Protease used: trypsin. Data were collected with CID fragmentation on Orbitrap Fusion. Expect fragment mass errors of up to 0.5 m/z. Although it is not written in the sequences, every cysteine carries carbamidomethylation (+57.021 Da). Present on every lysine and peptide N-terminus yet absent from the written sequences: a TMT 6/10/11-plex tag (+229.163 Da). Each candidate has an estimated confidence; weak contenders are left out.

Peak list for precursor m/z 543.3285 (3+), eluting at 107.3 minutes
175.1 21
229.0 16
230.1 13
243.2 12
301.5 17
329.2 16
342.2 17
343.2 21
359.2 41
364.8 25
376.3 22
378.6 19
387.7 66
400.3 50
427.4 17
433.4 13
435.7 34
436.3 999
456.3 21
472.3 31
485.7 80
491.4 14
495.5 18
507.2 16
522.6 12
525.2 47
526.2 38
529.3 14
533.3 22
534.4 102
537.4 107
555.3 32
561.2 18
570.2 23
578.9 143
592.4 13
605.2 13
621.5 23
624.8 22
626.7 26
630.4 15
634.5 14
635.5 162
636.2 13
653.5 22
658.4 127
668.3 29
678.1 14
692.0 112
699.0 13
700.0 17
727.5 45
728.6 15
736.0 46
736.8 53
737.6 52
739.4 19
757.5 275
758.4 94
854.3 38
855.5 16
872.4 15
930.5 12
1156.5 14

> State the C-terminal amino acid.
Arginine [R].

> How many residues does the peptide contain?
13 residues.

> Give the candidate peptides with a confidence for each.
- VRSLADVDAILAR (prob. 0.99)

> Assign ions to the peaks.
- b6 2+, 436.3
- y7, 757.5
- b10 2+, 635.5
- b9 2+, 578.9
- y6, 658.4
- b11 2+, 692.0
- parent-H2O 3+, 537.4
- b8-H2O 2+, 534.4
- y7 iso1, 758.4
- b7 2+, 485.7
- b12 2+, 727.5
- y3, 359.2
- b3-NH3, 555.3
- y1, 175.1
- b4 2+, 343.2

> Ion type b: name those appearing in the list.
b4, b6, b7, b9, b10, b11 and b12.